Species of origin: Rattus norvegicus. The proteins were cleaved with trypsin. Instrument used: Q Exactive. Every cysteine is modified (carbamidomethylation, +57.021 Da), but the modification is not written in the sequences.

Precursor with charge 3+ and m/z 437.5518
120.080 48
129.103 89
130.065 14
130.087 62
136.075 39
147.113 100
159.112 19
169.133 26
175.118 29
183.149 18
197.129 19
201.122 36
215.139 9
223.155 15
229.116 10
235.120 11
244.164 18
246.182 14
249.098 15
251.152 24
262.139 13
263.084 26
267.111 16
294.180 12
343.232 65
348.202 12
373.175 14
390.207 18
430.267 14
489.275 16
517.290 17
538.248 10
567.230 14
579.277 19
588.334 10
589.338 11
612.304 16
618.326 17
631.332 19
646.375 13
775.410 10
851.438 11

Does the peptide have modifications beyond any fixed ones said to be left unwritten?
None to report.

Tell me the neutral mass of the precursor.
1309.634 Da, found by subtracting 1.00728 from the m/z and multiplying the difference by 3.

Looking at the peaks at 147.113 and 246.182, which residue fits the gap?
The match is valine (V): gap 99.069, residue mass 99.068.

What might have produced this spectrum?
NWHEINSSPVK (confidence 99%)

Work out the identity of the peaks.
ion	m/z
y1-H2O	129.103
y1-NH3	130.087
y1	147.113
y2	246.182
y3	343.232
y4	430.267
y5	517.290
b4	567.230
y6	631.332